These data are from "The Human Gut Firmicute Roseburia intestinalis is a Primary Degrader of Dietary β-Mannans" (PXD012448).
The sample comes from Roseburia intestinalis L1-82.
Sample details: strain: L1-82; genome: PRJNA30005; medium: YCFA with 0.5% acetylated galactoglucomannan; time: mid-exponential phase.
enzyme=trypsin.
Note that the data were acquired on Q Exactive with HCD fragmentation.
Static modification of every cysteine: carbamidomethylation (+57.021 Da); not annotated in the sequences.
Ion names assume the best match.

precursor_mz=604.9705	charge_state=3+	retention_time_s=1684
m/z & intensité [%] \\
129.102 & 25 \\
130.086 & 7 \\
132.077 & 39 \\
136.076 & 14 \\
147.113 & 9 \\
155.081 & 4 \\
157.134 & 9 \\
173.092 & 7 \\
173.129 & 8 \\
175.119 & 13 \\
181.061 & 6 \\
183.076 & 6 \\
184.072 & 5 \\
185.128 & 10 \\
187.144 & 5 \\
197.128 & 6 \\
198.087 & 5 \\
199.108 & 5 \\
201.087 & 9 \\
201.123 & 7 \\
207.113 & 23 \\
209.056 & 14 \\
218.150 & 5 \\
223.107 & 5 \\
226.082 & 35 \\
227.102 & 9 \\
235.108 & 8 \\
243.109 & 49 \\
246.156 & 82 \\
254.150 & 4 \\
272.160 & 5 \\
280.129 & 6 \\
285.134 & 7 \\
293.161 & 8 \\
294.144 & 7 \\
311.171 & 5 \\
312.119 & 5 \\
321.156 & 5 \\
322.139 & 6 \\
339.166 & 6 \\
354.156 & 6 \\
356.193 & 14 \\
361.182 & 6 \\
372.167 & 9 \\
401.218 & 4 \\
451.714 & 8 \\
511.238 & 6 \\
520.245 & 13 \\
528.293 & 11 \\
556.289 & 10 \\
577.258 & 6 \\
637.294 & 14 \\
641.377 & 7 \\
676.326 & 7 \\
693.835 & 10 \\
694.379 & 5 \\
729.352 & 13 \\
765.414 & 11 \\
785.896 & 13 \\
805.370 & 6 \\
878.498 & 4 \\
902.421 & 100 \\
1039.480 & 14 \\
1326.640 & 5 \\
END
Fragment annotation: 175.12 -> y1 +R, 246.16 -> y2 +A, 361.18 -> y3 +D, 577.26 -> y5 +SE, 676.33 -> y6 +V, 805.37 -> y7 +E, 902.42 -> y8 +P, 451.71 -> y8++, 1039.48 -> y9 +H, 520.25 -> y9++, 637.29 -> y11++ +SF, 693.84 -> y12++ +L, 729.35 -> y13++ +A, 785.90 -> y14++ +L, 243.11 -> b2 +NQ, 356.19 -> b3 +L, 280.13 -> y5-H2O++, 511.24 -> y9-H2O++, 226.08 -> b2-NH3, 339.17 -> b3-NH3, 157.13 -> internal LA-CO, 173.13 -> internal LS-CO, 185.13 -> internal LA, 199.11 -> internal PE-CO, 201.12 -> internal LS, 207.11 -> internal SF-CO, 227.10 -> internal PE, 235.11 -> internal SF, 254.15 -> internal ALS-H2O, 272.16 -> internal ALS, 285.13 -> internal FH, 354.16 -> internal SFH-H2O, 372.17 -> internal SFH
Suggested sequence: NQLALSFHPEVSEDAR
Match confidence: almost certain, 99%
Competing matches: n/a
Modified residues: none
Molecular formula: C78H121N23O27
Calculated mass: 1811.8802 Da
Precursor error: +5.2 ppm
Share of listed intensity explained: 67%
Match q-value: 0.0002
Measured neutral mass: 1811.890 Da
Residues the ladder does not order: N1-Q2, S6-F7, S12-E13